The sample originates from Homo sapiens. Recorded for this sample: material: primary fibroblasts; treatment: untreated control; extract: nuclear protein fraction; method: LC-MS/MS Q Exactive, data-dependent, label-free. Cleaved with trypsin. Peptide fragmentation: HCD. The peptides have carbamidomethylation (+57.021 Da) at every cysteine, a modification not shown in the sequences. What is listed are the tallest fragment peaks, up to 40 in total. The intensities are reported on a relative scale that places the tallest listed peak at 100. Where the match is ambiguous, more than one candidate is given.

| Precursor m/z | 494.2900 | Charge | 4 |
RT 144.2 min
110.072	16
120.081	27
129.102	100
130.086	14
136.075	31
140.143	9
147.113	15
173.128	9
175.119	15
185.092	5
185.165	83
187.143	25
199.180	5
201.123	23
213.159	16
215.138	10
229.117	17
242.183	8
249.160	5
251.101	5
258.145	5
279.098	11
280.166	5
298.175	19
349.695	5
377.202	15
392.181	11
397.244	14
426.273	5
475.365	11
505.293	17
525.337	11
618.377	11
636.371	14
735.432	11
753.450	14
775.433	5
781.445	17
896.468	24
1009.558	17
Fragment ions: y1 147.113 | y3 377.202 | y4 505.293 | y5 618.377 | y6 781.445 | y7 896.468 | y8 1009.558 | b2 213.159 | b7 753.450 | b13++ 735.432 | y1-H2O 129.102 | y1-NH3 130.086 | y2-H2O 258.145 | a2 185.165 | internal SL-CO 173.128 | internal PS 185.092 | internal SL 201.123 | internal VE 229.117 | internal LK 242.183 | internal DY-CO 251.101 | internal DY 279.098 | internal PSL-H2O 280.166 | internal PSL 298.175 | internal IDY 392.181 | internal PSLV 397.244 | internal KPSL 426.273 | Imm-Y 136.075
Top candidate: LVEVKPSLVIDYLKTEK, probability 90%
Bonds covered: 9 of 16
Observed mass: 1973.131 Da